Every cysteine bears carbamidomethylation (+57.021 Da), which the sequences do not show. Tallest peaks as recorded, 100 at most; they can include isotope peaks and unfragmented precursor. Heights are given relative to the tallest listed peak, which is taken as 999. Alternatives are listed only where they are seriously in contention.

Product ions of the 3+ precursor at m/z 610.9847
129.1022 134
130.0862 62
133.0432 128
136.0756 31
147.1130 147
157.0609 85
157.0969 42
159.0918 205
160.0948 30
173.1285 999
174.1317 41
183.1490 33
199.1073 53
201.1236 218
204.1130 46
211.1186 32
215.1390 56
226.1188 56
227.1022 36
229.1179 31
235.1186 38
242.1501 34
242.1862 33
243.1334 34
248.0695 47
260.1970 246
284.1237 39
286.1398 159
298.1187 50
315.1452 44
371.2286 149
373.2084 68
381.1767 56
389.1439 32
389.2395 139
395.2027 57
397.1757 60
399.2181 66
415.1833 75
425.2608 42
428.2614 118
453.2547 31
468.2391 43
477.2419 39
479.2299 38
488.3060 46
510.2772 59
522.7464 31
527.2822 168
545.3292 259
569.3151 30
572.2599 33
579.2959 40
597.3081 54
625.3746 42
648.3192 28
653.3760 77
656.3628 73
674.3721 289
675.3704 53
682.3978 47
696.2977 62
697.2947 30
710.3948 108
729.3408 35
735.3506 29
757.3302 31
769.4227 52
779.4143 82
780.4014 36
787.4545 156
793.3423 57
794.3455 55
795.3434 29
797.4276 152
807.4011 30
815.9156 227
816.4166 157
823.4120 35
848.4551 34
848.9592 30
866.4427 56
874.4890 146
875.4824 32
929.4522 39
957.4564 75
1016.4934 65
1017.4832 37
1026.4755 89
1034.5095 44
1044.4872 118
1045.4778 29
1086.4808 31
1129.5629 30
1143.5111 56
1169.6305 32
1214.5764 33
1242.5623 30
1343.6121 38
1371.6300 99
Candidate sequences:
- SLARPQGSCSLEGVEIK, confident
Precursor error: +0.9 ppm; Share of listed intensity explained: 69%; Cleavages seen: 14 of 16; Order not fixed by the main ion series: S1-L2, P5-Q6
Peak labels:
129.1022,y1-H2O
130.0862,y1-NH3
133.0432,C(cam) immonium
147.1130,y1
157.0969,int GV
173.1285,a2
174.1317,a2 M+1
201.1236,b2
215.1390,int LE-CO
226.1188,int PQ
229.1179,int VE
242.1862,y2-H2O
243.1334,int LE
248.0695,int SC
260.1970,y2
286.1398,int EGV
371.2286,y3-H2O
389.2395,y3
399.2181,b8++
415.1833,int EGVE
428.2614,b4
453.2547,int ARPQ
479.2299,b9++
488.3060,y4
522.7464,b10++
545.3292,y5
579.2959,b11++
625.3746,a6
653.3760,b6
656.3628,y6-H2O
674.3721,y6
675.3704,y6 M+1
682.3978,a7
710.3948,b7
779.4143,b8-H2O
780.4014,y14++
787.4545,y7
797.4276,b8
807.4011,y15-NH3++
815.9156,y15++
816.4166,y15++ M+1
874.4890,y8
957.4564,b9
1016.4934,a10
1017.4832,y9-NH3
1026.4755,b10-H2O
1034.5095,y9
1044.4872,b10

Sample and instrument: Sample species: Homo sapiens. Experimental condition: clinical group: histologically normal; time: adult; material: testis; extract: basic reversed-phase peptide fractionation; method: basic reversed-phase fractionation, LTQ Orbitrap Elite; fraction: 03. Fragmentation type: HCD.